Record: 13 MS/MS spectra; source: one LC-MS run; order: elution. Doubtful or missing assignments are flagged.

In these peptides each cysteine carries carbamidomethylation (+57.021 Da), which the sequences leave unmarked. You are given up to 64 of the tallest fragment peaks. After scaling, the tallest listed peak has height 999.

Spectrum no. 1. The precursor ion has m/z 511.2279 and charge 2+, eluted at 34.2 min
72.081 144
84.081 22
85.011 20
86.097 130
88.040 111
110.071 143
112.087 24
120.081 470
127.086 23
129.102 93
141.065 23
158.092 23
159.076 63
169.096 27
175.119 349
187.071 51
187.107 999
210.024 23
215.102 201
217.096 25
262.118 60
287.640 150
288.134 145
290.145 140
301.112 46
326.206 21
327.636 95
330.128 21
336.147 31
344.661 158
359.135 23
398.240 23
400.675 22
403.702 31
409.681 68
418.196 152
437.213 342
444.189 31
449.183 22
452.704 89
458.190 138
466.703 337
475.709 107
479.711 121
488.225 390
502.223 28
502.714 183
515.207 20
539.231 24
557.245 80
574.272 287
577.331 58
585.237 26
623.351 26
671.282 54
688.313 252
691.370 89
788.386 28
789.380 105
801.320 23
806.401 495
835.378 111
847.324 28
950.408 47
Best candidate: AS[+27.9949]FNHFDR (0.90)
Chemical formula: C45H60N14O14
Calculated monoisotopic mass: 1020.4413 Da
Precursor mass error: -0.1 ppm
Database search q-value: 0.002
Peaks accounted for: y1+ (175.119); y2+ (290.145); y3+ (437.213); y4+ (574.272); y4++ (287.640); y5+ (688.313); y5++ (344.661); y6+ (835.378); y6++ (418.196); y7+ (950.408); y7++ (475.709); b2+ (187.071); b5+ (585.237); y1-NH3+ (158.092); y4-NH3+ (557.245); y5-NH3+ (671.282); y5-NH3++ (336.147); y6-NH3++ (409.681); y7-H2O++ (466.703); a2+ (159.076); precursor-H2O++ (502.223); precursor-NH3++ (502.714); int(FN) (262.118); imm. D (88.040); imm. H (110.071); imm. R-NH3 (112.087); imm. F (120.081)

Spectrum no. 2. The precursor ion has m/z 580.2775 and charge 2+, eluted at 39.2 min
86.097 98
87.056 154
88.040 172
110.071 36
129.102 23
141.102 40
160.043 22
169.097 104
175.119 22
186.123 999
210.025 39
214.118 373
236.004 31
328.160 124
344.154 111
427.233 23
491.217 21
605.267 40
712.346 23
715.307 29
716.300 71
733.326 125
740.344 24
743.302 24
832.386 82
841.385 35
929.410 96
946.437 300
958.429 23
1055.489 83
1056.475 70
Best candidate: NVNVQNFHTS (0.99)
Chemical formula: C49H74N16O17
Calculated monoisotopic mass: 1158.5418 Da
Precursor mass error: -1.2 ppm
Organism: Mus musculus
Cleavage: one end was not made by the enzyme
Peaks accounted for: y3+ (344.154); y4+ (491.217); y5+ (605.267); y6+ (733.326); y7+ (832.386); y8+ (946.437); b2+ (214.118); b3+ (328.160); b4+ (427.233); y1-H2O+ (88.040); y6-H2O+ (715.307); y6-NH3+ (716.300); y8-NH3+ (929.410); a1+ (87.056); a2+ (186.123); imm. H (110.071)

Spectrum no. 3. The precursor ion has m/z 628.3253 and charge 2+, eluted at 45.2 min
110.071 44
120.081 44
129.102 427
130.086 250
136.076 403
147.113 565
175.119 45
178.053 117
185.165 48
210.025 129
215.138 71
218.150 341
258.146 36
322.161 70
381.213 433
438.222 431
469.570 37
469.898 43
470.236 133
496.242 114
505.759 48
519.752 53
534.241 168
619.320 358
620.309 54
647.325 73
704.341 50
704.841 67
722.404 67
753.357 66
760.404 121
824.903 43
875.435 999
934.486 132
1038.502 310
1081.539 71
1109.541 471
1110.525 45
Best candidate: [+27.9949]-HRPDLIDYAK (0.80)
Peaks accounted for: y1+ (147.113); y2+ (218.150); y3+ (381.213); y4+ (496.242); y6+ (722.404); y8+ (934.486); b2+ (322.161); b4+ (534.241); b5+ (647.325); b6+ (760.404); b7+ (875.435); b7++ (438.222); b8+ (1038.502); b8++ (519.752); b9+ (1109.541); y1-H2O+ (129.102); y1-NH3+ (130.086); a9+ (1081.539); precursor-H2O++ (619.320); imm. H (110.071); imm. Y (136.076)

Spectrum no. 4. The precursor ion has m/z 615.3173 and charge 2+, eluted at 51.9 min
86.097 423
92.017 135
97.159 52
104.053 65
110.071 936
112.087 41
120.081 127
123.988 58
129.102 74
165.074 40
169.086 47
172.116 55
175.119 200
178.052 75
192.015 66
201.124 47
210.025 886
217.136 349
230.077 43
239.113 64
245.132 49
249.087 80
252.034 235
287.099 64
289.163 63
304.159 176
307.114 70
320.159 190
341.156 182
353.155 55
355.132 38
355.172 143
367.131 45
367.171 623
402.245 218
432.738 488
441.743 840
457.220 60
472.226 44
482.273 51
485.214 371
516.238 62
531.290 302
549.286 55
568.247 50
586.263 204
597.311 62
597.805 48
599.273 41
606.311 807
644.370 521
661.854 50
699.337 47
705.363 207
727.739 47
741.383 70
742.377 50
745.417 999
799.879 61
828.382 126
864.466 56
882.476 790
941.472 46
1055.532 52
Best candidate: [+27.9949]-YGVHTLEINR (0.80)
Peaks accounted for: y1+ (175.119); y2+ (289.163); y3+ (402.245); y4+ (531.290); y5+ (644.370); y6+ (745.417); y7+ (882.476); y7++ (441.743); b2+ (249.087); b4+ (485.214); b5+ (586.263); b6+ (699.337); b7+ (828.382); b8+ (941.472); b9+ (1055.532); y7-H2O+ (864.466); y7-H2O++ (432.738); y8-H2O++ (482.273); b5-H2O+ (568.247); a3+ (320.159); a4+ (457.220); precursor-H2O++ (606.311); int(HT) (239.113); imm. L/I (86.097); imm. H (110.071); imm. R-NH3 (112.087)

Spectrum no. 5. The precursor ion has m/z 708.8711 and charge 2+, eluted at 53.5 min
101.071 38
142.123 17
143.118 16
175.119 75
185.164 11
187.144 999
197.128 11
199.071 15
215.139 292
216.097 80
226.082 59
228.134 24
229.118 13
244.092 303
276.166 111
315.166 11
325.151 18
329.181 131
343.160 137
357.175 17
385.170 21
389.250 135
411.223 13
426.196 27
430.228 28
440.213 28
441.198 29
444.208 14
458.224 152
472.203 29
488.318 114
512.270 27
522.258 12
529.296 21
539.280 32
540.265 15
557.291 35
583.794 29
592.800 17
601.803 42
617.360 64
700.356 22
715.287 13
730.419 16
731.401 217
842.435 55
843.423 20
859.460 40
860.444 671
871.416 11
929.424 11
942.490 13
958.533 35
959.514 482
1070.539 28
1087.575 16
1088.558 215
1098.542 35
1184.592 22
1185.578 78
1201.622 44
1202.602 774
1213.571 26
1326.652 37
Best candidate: TINEVENQ[+0.9840]VLTR (0.98)
Chemical formula: C59H101N17O23
Calculated monoisotopic mass: 1415.7256 Da
Precursor mass error: +1.4 ppm
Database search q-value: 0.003
Organism: Mus musculus
Peaks accounted for: y1+ (175.119); y2+ (276.166); y3+ (389.250); y4+ (488.318); y5+ (617.360); y6+ (731.401); y7+ (860.444); y8+ (959.514); y9+ (1088.558); y10+ (1202.602); y10++ (601.803); b2+ (215.139); b3+ (329.181); b4+ (458.224); b5+ (557.291); b8+ (929.424); y7-H2O+ (842.435); y7-NH3+ (843.423); y8-NH3+ (942.490); y9-H2O+ (1070.539); y10-H2O+ (1184.592); y10-NH3+ (1185.578); y10-H2O++ (592.800); b2-H2O+ (197.128); b4-H2O+ (440.213); b4-NH3+ (441.198); b5-H2O+ (539.280); b5-NH3+ (540.265); a2+ (187.144); a4+ (430.228); a5+ (529.296); precursor-NH3++ (700.356); int(NE-CO) (216.097); int(NE-H2O) (226.082); int(IN) (228.134); int(EV) (229.118); int(NE) (244.092); int(NEV-H2O) (325.151); int(NEV) (343.160); int(INE) (357.175); int(NEVE) (472.203)

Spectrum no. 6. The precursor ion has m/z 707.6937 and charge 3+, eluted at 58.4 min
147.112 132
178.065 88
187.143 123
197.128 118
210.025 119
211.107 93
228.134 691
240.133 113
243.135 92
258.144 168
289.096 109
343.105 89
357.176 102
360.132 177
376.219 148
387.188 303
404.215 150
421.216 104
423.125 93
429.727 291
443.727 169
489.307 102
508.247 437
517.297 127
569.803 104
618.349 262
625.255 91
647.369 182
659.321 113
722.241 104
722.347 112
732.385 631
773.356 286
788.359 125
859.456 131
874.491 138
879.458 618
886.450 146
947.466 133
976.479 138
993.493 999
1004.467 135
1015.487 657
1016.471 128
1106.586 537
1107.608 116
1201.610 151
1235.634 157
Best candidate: VQEKCQLEINFNTLQT[+27.9949]K (0.80) / VQEKCQLEINFNT[+27.9949]LQTK (0.05)
The doubt is over which residue is modified.
Peaks accounted for (best match): y1+ (147.112); y3+ (404.215); y4+ (517.297); y5+ (618.349); y6+ (732.385); y7+ (879.458); y8+ (993.493); y9+ (1106.586); y10+ (1235.634); y15++ (947.466); b2+ (228.134); b3+ (357.176); b6+ (773.356); b6++ (387.188); b7+ (886.450); b7++ (443.727); b8+ (1015.487); b8++ (508.247); y2-H2O+ (258.144); y8-NH3+ (976.479); b2-NH3+ (211.107); int(LE) (243.135); int(CQ) (289.096)

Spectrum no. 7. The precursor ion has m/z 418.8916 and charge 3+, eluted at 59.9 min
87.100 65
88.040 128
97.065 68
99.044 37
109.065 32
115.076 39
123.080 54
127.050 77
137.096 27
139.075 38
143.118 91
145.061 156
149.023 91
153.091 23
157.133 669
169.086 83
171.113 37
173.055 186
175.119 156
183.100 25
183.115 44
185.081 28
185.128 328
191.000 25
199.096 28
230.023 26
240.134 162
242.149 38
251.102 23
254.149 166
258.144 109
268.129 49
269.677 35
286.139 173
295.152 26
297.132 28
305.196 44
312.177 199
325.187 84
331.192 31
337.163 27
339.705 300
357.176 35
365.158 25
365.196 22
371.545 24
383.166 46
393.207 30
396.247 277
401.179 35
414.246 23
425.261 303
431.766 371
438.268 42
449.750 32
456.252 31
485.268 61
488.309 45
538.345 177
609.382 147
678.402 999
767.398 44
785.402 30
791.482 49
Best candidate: no peptide assigned

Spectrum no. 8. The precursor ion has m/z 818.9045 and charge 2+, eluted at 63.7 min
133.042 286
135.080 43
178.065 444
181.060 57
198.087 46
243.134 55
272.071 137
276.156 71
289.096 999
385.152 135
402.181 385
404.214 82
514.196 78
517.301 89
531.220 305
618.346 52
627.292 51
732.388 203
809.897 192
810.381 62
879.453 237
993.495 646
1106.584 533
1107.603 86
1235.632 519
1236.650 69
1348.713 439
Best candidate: CQLEINFNTLQT[+27.9949]K (0.90)
Chemical formula: C70H113N19O24S
Calculated monoisotopic mass: 1635.7927 Da
Precursor mass error: +1.1 ppm
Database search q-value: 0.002
Peaks accounted for: y2+ (276.156); y3+ (404.214); y4+ (517.301); y5+ (618.346); y6+ (732.388); y7+ (879.453); y8+ (993.495); y9+ (1106.584); y10+ (1235.632); y11+ (1348.713); b2+ (289.096); b3+ (402.181); b4+ (531.220); b2-NH3+ (272.071); b3-NH3+ (385.152); b4-NH3+ (514.196); a1+ (133.042); precursor-H2O++ (809.897); int(LE) (243.134)

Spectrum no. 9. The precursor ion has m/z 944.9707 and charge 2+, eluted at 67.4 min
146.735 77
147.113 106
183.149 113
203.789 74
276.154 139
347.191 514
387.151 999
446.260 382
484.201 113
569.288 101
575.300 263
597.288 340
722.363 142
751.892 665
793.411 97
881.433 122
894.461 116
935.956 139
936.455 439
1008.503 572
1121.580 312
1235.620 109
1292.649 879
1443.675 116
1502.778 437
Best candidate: [+27.9949]-KDDPIGNLNTAFEVAEK (0.90)
Chemical formula: C82H129N21O30
Calculated monoisotopic mass: 1887.9214 Da
Precursor mass error: +2.9 ppm
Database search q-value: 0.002
Organism: Mus musculus
Peaks accounted for: y1+ (147.113); y2+ (276.154); y3+ (347.191); y4+ (446.260); y5+ (575.300); y6+ (722.363); y7+ (793.411); y8+ (894.461); y9+ (1008.503); y10+ (1121.580); y11+ (1235.620); y12+ (1292.649); y14+ (1502.778); y14++ (751.892); b3+ (387.151); b4+ (484.201); b5+ (597.288); b8+ (881.433); b13+ (1443.675); a5+ (569.288); precursor-H2O++ (935.956); precursor-NH3++ (936.455)

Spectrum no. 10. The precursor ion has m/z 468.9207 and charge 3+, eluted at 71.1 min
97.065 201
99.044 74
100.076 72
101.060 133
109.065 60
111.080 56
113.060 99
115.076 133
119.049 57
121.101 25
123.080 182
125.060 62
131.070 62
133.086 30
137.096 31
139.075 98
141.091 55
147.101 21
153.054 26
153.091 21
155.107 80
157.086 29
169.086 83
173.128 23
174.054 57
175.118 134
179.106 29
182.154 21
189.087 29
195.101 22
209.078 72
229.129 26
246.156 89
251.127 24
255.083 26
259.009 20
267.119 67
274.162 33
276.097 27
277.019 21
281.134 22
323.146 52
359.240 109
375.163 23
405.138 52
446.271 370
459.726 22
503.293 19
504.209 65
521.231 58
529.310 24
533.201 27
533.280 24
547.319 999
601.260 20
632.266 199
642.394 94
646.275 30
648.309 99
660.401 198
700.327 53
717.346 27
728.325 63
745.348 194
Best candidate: VGW[+31.9898]EQLLTSIAR (0.70)
Peaks accounted for: y1+ (175.118); y2+ (246.156); y3+ (359.240); y4+ (446.271); y5+ (547.319); y5++ (274.162); y6+ (660.401); b3+ (375.163); b4+ (504.209); b5+ (632.266); b6+ (745.348); y2-NH3+ (229.129); y5-H2O+ (529.310); y6-H2O+ (642.394); b6-NH3+ (728.325); int(TS) (189.087); int(GW[+31.9898]) (276.097); int(GW[+31.9898]E) (405.138); int(GW[+31.9898]EQ) (533.201)

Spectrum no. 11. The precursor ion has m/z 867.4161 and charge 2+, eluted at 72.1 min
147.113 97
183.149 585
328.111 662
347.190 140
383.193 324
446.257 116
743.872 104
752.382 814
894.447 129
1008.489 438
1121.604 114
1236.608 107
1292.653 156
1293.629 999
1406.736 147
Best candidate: DDPIGN[+0.9840]LNTAFEVAEK (0.95)
Chemical formula: C75H116N18O29
Calculated monoisotopic mass: 1732.8156 Da
Precursor mass error: +1.2 ppm
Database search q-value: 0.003
Organism: Mus musculus
Peaks accounted for: y1+ (147.113); y3+ (347.190); y4+ (446.257); y8+ (894.447); y9+ (1008.489); y11+ (1236.608); y12+ (1293.629); y13+ (1406.736); y14++ (752.382); b3+ (328.111); y14-NH3++ (743.872); int(DPIG) (383.193)

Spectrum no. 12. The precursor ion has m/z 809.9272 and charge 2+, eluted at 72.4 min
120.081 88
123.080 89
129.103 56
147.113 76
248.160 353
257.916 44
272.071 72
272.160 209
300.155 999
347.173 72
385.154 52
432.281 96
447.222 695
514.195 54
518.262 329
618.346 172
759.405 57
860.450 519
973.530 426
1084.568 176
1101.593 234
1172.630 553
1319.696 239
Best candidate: [+27.9949]-SALFAQLNQGEAITK (0.80) / S[+27.9949]ALFAQLNQGEAITK (0.10)
The doubt is over which residue is modified.
Organism: Mus musculus
Peaks accounted for (best match): y1+ (147.113); y2+ (248.160); y4+ (432.281); y6+ (618.346); y8+ (860.450); y9+ (973.530); y10+ (1101.593); y11+ (1172.630); y12+ (1319.696); b3+ (300.155); b4+ (447.222); b5+ (518.262); b7+ (759.405); y1-H2O+ (129.103); y10-NH3+ (1084.568); a3+ (272.160); int(FAQ) (347.173); imm. F (120.081)

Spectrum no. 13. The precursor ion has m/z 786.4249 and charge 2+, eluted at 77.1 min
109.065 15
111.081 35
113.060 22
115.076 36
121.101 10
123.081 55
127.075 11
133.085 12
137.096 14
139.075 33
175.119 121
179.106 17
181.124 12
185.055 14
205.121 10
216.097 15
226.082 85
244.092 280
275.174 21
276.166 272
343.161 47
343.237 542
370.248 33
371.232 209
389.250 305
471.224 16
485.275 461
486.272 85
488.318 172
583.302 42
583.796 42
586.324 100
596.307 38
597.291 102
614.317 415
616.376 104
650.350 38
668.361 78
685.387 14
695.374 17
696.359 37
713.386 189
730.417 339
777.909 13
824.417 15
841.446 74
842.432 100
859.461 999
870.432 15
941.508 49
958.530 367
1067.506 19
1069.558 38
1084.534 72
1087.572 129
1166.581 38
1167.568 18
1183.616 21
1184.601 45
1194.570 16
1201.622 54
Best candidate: RTINEVENQVLTR (0.99)
Chemical formula: C65H114N22O23
Calculated monoisotopic mass: 1570.8427 Da
Precursor mass error: -4.7 ppm
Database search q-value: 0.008
Organism: Mus musculus
Cleavage: one end was not made by the enzyme
Peaks accounted for: y1+ (175.119); y2+ (276.166); y3+ (389.250); y4+ (488.318); y5+ (616.376); y6+ (730.417); y7+ (859.461); y8+ (958.530); y9+ (1087.572); y10+ (1201.622); b6+ (713.386); b7+ (842.432); b9+ (1084.534); y7-H2O+ (841.446); y8-NH3+ (941.508); y9-H2O+ (1069.558); b6-NH3+ (696.359); b7-H2O+ (824.417); b9-NH3+ (1067.506); b10-NH3+ (1166.581); b10-H2O++ (583.302); b10-NH3++ (583.796); precursor-NH3++ (777.909); int(NE-CO) (216.097); int(NE-H2O) (226.082); int(NE) (244.092); int(NEV) (343.161)

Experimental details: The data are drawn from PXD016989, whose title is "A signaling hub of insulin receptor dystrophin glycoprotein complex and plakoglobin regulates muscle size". This sample is of Mus musculus origin. The enzyme used for digestion was trypsin. Data were collected with HCD fragmentation on Q Exactive.